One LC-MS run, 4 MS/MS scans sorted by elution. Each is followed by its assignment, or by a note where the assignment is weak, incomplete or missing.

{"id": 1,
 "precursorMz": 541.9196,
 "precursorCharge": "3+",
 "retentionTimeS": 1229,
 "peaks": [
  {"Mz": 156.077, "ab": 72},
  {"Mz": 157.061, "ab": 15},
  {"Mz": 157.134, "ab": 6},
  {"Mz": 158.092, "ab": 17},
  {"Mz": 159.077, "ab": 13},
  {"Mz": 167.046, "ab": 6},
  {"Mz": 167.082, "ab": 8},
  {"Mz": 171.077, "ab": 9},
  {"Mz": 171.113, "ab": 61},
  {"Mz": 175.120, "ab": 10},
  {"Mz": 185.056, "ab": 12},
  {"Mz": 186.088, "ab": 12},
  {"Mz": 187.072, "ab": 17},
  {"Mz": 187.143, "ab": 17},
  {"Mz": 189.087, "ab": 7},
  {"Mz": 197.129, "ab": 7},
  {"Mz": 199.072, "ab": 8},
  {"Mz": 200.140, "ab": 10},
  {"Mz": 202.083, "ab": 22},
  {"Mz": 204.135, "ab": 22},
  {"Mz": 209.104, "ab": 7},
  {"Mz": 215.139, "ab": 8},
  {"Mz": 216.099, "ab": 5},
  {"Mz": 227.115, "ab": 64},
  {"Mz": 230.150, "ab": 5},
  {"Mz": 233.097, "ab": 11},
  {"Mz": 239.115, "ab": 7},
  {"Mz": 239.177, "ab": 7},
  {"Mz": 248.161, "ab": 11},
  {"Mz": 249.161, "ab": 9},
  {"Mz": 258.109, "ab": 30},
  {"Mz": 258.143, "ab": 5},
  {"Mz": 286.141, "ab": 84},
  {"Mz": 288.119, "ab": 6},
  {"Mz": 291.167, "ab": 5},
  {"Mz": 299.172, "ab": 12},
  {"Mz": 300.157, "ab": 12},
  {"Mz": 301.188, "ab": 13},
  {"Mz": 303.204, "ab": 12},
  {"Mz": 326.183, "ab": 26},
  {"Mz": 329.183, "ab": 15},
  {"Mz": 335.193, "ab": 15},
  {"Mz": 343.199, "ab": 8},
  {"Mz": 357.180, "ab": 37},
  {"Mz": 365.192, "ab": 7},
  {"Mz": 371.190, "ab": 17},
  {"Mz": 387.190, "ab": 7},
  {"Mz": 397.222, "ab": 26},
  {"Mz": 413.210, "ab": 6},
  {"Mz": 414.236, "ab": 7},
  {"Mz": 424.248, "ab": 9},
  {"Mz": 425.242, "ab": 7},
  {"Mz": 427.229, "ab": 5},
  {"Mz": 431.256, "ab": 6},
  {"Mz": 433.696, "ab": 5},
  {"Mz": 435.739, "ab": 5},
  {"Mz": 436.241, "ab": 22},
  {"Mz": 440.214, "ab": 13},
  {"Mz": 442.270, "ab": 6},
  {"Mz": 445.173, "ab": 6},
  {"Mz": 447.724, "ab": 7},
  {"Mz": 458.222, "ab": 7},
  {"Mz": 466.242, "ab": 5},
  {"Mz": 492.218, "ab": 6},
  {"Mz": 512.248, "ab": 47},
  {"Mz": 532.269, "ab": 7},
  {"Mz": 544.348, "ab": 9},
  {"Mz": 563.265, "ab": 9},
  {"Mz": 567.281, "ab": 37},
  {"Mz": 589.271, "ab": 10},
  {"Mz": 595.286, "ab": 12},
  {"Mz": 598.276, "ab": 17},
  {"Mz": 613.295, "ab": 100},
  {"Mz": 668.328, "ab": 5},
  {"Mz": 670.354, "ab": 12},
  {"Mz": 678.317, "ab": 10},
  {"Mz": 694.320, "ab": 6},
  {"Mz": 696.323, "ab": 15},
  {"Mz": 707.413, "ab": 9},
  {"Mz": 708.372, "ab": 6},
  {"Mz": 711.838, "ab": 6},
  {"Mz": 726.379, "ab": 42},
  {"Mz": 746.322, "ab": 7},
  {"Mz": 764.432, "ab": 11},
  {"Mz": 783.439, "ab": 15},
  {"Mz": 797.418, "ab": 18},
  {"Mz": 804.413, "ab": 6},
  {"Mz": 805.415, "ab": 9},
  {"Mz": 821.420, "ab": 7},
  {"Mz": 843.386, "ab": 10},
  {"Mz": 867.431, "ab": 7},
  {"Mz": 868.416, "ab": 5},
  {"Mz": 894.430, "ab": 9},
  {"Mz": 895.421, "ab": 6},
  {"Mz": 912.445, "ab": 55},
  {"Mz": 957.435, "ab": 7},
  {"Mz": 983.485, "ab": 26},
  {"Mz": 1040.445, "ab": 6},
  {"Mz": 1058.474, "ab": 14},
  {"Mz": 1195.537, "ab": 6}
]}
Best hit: SNNIHTNFEMTSTK
P(correct): 90%
Alternatives: nothing close
Measured neutral mass: 1622.737 Da
Cleavage: one end was not made by the enzyme
Marked peaks:
ion	m/z
y2 +TK	248.161
y3 +S	335.193
y4 +T	436.241
y5 +M	567.281
y6 +E	696.323
y7 +F	843.386
y8 +N	957.435
y9 +T	1058.474
y10 +H	1195.537
y10++	598.276
y12++ +NI	711.838
b2 +SN	202.083
y2-H2O	230.150
y6-H2O	678.317
y10-H2O++	589.271
b2-NH3	185.056
b9-NH3	1040.445

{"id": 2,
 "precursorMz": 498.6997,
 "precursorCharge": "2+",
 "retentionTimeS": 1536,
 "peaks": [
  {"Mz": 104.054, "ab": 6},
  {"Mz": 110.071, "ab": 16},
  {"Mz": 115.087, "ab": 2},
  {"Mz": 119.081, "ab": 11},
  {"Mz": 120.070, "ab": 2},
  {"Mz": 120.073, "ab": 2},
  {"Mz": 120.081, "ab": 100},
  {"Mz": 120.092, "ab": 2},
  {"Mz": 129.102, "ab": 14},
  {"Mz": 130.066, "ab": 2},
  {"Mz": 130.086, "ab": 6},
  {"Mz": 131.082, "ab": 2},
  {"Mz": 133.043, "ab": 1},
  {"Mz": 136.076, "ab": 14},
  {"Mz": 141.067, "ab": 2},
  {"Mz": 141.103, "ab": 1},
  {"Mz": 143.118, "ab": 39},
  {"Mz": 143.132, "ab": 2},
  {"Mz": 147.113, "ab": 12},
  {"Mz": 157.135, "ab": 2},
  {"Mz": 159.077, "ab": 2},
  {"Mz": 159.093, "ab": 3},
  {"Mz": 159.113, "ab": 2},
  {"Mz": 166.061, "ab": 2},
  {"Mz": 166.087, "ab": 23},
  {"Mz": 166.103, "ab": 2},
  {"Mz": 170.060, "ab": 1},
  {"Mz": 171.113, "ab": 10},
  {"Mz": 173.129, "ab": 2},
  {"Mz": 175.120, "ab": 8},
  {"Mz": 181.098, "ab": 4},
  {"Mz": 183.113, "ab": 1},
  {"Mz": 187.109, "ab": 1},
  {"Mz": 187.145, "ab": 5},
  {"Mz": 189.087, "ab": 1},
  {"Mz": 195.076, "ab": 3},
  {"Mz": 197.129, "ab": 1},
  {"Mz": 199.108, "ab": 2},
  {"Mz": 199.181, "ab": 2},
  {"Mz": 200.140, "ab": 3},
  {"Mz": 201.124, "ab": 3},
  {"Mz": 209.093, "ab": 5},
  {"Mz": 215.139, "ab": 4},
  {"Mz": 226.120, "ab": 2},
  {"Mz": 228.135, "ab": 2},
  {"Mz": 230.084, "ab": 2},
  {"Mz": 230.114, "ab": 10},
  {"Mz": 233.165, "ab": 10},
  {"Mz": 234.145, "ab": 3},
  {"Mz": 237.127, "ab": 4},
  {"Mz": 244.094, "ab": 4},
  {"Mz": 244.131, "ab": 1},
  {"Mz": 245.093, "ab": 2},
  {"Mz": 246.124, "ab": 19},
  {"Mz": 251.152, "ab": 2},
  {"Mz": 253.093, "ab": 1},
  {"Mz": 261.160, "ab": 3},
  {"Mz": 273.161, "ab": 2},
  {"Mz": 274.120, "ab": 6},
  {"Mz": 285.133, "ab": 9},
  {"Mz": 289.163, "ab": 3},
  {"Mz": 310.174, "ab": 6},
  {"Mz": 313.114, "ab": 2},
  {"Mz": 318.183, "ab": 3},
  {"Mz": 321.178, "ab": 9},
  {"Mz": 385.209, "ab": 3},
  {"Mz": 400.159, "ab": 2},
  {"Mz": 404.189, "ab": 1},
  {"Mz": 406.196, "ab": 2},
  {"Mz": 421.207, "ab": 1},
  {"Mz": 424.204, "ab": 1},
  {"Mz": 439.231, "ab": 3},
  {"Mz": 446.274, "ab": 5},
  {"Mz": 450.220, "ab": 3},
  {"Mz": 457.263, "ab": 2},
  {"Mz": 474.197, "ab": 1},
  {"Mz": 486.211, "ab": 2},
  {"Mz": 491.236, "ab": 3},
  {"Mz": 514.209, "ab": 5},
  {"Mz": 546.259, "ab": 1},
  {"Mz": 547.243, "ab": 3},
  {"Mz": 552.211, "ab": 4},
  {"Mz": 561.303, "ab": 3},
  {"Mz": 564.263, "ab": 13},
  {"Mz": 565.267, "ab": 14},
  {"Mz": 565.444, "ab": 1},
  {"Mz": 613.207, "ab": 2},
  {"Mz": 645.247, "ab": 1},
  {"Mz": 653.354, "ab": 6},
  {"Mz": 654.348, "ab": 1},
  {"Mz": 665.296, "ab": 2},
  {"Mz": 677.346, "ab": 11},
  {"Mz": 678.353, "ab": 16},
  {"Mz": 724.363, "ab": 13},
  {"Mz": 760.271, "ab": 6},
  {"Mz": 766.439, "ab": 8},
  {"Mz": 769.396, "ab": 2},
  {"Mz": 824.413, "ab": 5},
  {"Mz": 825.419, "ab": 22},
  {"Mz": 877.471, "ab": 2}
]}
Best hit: FHDNMDAF
P(correct): 65%
Alternatives: nothing close
Measured neutral mass: 995.385 Da
Marked peaks:
ion	m/z
y1 +F	166.087
y2 +A	237.127
b2 +FH	285.133
b3 +D	400.159
b4 +N	514.209
b5 +M	645.247
b6 +D	760.271
a4	486.211
imm M	104.054
imm H	110.071
imm F	120.081

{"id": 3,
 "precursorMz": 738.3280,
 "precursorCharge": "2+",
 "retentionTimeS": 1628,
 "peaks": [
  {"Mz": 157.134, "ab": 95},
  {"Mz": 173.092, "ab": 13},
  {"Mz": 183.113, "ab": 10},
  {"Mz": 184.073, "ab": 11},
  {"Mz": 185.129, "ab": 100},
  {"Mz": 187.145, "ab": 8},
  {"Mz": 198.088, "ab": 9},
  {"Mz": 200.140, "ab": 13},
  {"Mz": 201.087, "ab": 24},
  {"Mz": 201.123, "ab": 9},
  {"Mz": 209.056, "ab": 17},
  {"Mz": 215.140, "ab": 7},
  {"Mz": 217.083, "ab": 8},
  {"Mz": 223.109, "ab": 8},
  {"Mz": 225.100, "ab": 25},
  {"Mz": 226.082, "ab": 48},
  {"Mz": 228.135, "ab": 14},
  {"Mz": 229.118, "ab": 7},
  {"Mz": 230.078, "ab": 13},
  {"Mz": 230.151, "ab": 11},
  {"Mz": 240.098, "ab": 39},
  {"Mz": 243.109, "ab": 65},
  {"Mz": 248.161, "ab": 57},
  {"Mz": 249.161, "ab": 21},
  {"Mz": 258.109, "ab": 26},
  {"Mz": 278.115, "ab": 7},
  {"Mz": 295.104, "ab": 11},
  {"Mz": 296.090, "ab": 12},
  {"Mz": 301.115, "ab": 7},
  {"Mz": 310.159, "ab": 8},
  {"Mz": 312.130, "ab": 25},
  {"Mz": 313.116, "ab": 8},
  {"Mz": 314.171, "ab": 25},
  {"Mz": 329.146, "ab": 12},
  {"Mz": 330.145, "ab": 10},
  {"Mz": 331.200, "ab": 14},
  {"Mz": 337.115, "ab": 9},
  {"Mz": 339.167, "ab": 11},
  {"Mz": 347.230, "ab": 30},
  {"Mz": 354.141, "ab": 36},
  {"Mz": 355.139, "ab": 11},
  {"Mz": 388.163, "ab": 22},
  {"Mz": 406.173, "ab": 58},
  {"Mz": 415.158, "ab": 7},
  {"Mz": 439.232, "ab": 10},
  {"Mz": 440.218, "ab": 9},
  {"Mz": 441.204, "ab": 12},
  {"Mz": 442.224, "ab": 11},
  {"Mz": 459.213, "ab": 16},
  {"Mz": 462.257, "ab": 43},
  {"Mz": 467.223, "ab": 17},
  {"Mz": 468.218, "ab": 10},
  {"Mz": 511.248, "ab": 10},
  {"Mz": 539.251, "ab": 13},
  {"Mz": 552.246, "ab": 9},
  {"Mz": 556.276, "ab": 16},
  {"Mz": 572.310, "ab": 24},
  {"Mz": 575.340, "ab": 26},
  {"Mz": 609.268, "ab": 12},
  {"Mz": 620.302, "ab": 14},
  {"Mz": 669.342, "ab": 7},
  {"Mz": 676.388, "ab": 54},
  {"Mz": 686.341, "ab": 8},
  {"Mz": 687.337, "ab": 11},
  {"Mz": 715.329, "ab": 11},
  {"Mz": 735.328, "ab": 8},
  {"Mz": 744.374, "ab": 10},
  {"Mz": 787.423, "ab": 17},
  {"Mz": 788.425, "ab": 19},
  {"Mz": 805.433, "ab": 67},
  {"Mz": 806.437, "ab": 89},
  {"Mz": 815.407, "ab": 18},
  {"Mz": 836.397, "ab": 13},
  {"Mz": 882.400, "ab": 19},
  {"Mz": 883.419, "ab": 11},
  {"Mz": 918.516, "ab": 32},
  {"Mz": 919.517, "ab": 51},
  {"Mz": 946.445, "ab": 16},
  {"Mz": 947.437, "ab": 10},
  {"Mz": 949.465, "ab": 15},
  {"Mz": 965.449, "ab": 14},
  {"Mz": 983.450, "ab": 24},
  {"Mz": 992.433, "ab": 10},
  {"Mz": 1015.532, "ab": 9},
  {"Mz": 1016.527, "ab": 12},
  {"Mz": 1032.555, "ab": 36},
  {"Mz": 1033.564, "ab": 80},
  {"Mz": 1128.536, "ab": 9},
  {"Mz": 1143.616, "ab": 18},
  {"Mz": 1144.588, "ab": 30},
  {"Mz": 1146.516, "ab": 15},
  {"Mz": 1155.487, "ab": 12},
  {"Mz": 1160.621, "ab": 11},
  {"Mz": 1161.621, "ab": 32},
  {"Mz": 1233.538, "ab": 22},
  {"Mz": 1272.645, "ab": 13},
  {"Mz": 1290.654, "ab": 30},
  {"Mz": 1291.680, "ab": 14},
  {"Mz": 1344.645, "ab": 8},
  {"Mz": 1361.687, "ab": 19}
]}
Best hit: NQSYTFDTIHSY
P(correct): 99%
Alternatives: nothing close
Measured neutral mass: 1474.641 Da
Cleavage: one end was not made by the enzyme
Marked peaks:
ion	m/z
y3 +HSY	406.173
y5 +TI	620.302
y6 +D	735.328
y7 +F	882.400
y8 +T	983.450
y9 +Y	1146.516
y10 +S	1233.538
b2 +NQ	243.109
b3 +S	330.145
y3-H2O	388.163
y8-H2O	965.449
b2-H2O	225.100
b2-NH3	226.082
b3-H2O	312.130
b3-NH3	313.116

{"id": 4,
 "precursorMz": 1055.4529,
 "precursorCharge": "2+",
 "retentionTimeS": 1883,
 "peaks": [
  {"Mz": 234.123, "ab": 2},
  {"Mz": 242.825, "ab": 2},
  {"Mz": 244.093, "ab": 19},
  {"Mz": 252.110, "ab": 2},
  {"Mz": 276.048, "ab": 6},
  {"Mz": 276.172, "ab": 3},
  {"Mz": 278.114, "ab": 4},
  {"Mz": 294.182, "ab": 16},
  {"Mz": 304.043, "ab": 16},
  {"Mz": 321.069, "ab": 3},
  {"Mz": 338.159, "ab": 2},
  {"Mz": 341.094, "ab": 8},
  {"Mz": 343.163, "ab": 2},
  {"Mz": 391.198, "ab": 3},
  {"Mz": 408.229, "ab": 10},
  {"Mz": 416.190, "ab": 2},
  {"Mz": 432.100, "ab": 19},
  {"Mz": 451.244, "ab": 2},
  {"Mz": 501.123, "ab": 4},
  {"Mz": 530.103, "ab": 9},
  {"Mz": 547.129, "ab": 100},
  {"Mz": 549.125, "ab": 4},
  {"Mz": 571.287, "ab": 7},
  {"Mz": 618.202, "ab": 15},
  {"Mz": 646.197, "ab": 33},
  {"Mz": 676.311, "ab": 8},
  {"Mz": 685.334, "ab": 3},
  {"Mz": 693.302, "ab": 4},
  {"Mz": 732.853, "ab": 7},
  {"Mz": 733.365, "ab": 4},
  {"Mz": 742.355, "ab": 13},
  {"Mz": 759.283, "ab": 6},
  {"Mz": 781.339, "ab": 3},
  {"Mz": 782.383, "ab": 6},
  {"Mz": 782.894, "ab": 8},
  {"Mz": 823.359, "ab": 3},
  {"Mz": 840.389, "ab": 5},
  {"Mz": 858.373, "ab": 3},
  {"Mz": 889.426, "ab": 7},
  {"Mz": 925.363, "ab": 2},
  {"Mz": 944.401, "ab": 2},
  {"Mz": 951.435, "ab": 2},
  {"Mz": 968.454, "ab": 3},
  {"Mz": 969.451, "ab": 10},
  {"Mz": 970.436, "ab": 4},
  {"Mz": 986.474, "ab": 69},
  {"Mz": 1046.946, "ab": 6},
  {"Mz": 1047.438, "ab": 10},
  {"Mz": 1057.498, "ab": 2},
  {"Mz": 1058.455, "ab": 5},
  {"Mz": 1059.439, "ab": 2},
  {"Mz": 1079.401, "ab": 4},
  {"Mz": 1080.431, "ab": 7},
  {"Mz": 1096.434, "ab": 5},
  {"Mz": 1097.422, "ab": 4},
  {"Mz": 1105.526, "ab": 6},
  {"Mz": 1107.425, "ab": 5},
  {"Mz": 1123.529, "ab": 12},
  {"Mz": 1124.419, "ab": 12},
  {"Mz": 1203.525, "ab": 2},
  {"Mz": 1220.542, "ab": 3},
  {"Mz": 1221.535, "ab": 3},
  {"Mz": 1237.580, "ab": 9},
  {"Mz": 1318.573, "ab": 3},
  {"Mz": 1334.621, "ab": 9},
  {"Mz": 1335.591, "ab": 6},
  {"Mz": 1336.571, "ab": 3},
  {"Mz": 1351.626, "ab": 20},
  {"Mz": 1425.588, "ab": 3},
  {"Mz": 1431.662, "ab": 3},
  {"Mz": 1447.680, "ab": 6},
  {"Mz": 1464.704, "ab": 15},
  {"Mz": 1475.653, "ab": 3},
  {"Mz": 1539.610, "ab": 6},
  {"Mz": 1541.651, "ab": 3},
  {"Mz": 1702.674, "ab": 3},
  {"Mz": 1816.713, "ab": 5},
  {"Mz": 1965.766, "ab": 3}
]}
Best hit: C[Pyro-carbamidomethyl]C[Carbamidomethyl]QDVINNHPFGNYNFK
P(correct): 90%
Alternatives: nothing close
Measured neutral mass: 2108.891 Da
Marked peaks:
ion	m/z
y2 +FK	294.182
y3 +N	408.229
y4 +Y	571.287
y5 +N	685.334
y6 +G	742.355
y7 +F	889.426
y8 +P	986.474
y9 +H	1123.529
y10 +N	1237.580
y11 +N	1351.626
y11++	676.311
y12 +I	1464.704
y12++	732.853
y13++ +V	782.383
b2 +C[Pyro-carbamidomethyl]C[Carbamidomethyl]	304.043
b3 +Q	432.100
b4 +D	547.129
b5 +V	646.197
b6 +I	759.283
b9 +NNH	1124.419
b12 +PFG	1425.588
b13 +N	1539.610
b14 +Y	1702.674
b15 +N	1816.713
y2-H2O	276.172
y3-NH3	391.198
y8-NH3	969.451
y10-NH3	1220.542
y12-NH3	1447.680
b4-NH3	530.103
a2	276.048
a5	618.202
a9	1096.434
p-NH3++	1046.946
int(QD)	244.093
int(NH)	252.110
int(NY)	278.114
int(QDV)	343.163
int(PFGN)	416.190
int(PFGNYN)	693.302
p-NH3++ iso1	1047.438
y10-NH3 iso1	1221.535

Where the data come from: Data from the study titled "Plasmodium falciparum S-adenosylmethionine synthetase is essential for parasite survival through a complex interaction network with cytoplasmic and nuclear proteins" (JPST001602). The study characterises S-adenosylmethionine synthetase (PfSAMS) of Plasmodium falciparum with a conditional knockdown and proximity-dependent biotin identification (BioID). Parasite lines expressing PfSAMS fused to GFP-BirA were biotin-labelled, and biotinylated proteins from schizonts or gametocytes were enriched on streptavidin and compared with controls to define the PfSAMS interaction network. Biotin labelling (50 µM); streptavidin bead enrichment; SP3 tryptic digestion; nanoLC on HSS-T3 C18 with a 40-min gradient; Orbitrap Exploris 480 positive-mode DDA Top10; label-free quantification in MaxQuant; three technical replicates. Sample details: organism: Plasmodium falciparum; strain: NF54; extract: streptavidin pull-down of biotinylated proteins; method: nanoLC-MS/MS Orbitrap Exploris 480 DDA positive mode. Peptides were generated by digestion with trypsin. Spectra were acquired by HCD fragmentation.